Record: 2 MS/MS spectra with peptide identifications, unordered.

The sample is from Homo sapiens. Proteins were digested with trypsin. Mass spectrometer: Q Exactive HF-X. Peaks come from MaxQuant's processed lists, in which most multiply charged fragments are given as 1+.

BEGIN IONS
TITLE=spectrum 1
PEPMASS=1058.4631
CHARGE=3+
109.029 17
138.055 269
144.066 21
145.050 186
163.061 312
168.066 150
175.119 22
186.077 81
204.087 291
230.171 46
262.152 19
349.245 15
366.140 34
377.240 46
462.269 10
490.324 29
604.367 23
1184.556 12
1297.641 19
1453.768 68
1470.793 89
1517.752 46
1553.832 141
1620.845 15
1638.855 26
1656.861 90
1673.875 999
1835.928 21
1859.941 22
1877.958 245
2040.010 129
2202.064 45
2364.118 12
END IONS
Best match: [TMT6plex]-FINYN[Glycan:HexNAc2Hex8]QTVSR (prob. 90%)
Mass error: +1.0 ppm; Residues whose order the peaks leave open: Y4-Q6, T7-V8
Fragment matches:
ion	m/z
Y1	1673.88
oxonium HexNAc	204.09
oxonium HexNAc fragment	138.06
oxonium HexNAc-2H2O	168.07
Y0	1470.79
oxonium HexNAc-H2O	186.08
b(1)	377.24
cleaved tag	230.17
oxonium HexHexNAc	366.14
b(2)	490.32
b(3)	604.37
y(1)	175.12
oxonium HexNAc fragment	144.07
y(2)	262.15
a(1)	349.25
y(4)	462.27

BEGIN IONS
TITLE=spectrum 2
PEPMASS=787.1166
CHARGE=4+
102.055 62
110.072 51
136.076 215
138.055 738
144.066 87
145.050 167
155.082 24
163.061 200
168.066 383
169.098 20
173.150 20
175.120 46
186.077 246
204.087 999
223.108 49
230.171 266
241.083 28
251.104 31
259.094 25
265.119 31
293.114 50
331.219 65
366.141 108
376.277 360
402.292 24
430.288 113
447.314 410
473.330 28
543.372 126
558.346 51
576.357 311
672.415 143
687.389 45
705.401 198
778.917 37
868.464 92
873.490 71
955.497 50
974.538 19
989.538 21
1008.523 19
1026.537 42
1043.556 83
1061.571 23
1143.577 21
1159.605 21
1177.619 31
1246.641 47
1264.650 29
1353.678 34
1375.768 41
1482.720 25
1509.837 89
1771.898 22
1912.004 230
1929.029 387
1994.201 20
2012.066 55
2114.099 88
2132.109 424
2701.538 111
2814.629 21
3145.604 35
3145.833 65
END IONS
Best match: [TMT6plex]-TVLEN[Glycan:HexNAc2Hex5]STSYEEAK[TMT6plex] (prob. 90%)
Mass error: -0.0 ppm; Residues whose order the peaks leave open: none
Fragment matches:
ion	m/z
oxonium HexNAc	204.09
oxonium HexNAc fragment	138.06
Y1	2132.11
y(2)	447.31
Y0	1929.03
oxonium HexNAc-2H2O	168.07
y(1)	376.28
y(3)	576.36
cleaved tag	230.17
oxonium HexNAc-H2O	186.08
immonium Y	136.08
y(4)	705.40
b(4)	672.42
b(3)	543.37
b(2)	430.29
oxonium HexHexNAc	366.14
y(5)	868.46
oxonium HexNAc fragment	144.07
b(8)-H2O	1043.56
b(6)	873.49
b(1)	331.22
immonium E	102.06
y(3)-H2O	558.35
y(6)	955.50
int. YE	293.11
int. SY-CO	223.11
y(4)-H2O	687.39
b(10)	1353.68
int. SY	251.10
int. YE-CO	265.12
int. EE-H2O	241.08
b(11)	1482.72
int. EE	259.09
a(2)	402.29
b(8)	1061.57
y(8)	1143.58
b(7)	974.54